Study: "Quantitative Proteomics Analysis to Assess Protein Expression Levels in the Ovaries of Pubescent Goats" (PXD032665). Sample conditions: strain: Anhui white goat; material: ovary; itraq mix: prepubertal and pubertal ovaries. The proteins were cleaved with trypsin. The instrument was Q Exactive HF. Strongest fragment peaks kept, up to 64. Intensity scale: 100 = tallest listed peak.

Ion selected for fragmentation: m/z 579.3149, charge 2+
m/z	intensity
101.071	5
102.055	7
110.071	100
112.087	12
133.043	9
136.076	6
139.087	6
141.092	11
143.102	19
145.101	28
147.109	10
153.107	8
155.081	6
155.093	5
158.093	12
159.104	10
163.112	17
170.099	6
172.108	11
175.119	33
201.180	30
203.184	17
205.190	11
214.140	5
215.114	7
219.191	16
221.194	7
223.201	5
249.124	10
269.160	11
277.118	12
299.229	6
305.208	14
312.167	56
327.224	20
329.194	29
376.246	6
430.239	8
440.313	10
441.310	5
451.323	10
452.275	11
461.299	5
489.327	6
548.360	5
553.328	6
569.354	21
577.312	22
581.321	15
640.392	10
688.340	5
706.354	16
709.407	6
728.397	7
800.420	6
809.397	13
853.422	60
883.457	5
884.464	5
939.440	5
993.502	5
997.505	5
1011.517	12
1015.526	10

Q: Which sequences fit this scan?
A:
* (+304.21)-FEFTPGR (secure)

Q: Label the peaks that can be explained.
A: 102.055 [immonium E] | 112.087 [immonium R-NH3] | 158.093 [y1-NH3] | 175.119 [y1] | 215.114 [y2-NH3] | 312.167 [y3-NH3] | 329.194 [y3] | 430.239 [y4] | 452.275 [b1] | 553.328 [a2] | 577.312 [y5] | 581.321 [b2] | 688.340 [y6-H2O] | 706.354 [y6] | 728.397 [b3]

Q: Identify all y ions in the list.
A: y1, y3, y4, y5 and y6.

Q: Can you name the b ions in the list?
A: b1, b2 and b3.

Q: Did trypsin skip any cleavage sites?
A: There are none.

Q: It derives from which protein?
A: non-specific serine/threonine protein kinase (STK39, A0A452F8P3), residues 462 to 468 (other genes whose proteins hold it: 1).